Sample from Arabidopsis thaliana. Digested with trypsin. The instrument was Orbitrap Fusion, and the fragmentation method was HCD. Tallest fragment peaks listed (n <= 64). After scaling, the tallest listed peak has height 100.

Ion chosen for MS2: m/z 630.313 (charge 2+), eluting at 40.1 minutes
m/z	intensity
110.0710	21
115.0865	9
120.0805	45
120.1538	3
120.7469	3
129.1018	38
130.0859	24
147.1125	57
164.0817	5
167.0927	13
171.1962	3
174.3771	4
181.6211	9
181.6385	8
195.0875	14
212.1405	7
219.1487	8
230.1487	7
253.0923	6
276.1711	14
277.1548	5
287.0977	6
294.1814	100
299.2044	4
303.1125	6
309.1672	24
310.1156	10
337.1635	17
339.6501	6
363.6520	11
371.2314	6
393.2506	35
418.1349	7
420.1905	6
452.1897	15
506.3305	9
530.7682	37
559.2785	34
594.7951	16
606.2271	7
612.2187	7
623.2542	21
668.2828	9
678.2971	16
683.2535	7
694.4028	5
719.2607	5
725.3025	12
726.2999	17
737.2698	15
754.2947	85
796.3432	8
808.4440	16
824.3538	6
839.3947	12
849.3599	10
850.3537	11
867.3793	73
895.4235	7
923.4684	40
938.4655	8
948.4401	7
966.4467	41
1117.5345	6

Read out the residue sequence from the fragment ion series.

The precursor is at m/z 630.313, its charge is 2+, and its neutral mass is 1258.611 Da.

From a start of water plus a proton (19.018), the y ions read from the C-terminal end:
y1 147.1125: +128.0947 = K
y2 294.1814: +147.0689 = F
y3 393.2506: +99.0692 = V
y4 506.3305: +113.0799 = L/I
y6 694.4028: +188.0723 = tentatively G + M, or S + T, order unknown
y7 808.4440: +114.0412 = N
y8 923.4684: +115.0244 = D
MH+ - last y ion: 336.15 = a gap, not read here

b-ion series, N-terminus onward, starting at 1.007 (a proton):
b(n) 337.1635: +336.1562 = a gap, not read here
b(n) 452.1897: +115.0262 = D
b(n) 623.2542: +171.0645 = tentatively G + N, order unknown
b(n) 754.2947: +131.0405 = M
b(n) 867.3793: +113.0846 = L/I
b(n) 966.4467: +99.0674 = V
The last b ion falls 275.16 short of MH+ minus water, which corresponds to tentatively F + K, order unknown

From b 623.2542, y 694.4028 and the neutral mass: 57.03 = G

The steps fix <gap 336.1562>DNGMLVFK, where a mass stands for residues that they leave open. L = Leu or Ile.

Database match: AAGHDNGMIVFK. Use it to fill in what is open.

AAGH weighs 336.155, for the gap of 336.1562.
Calculated mass 1258.613 Da; observed 1258.611 Da.

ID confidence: almost certain, 99%
Identified fragments: y1 = 147.11; y2 = 294.18; y3 = 393.25; y4 = 506.33; y6 = 694.40; y7 = 808.44; y8 = 923.47; y9^2+ = 530.77; y10^2+ = 559.28; y11^2+ = 594.80; b4 = 337.16; b5 = 452.19; b7 = 623.25; b8 = 754.29; b9 = 867.38; b10 = 966.45; y1-H2O = 129.10; y1-NH3 = 130.09; y2-H2O = 276.17; y2-NH3 = 277.15; b7-NH3 = 606.23; b8-NH3 = 737.27; b9-H2O = 849.36; b9-NH3 = 850.35; b10-H2O = 948.44; a2 = 115.09; a4 = 309.17; a8 = 726.30; int(GH-CO) = 167.09; int(GH) = 195.09; int(HD) = 253.09; int(DNG) = 287.10; int(NGM) = 303.11; int(GHD) = 310.12; imm H = 110.07; imm F = 120.08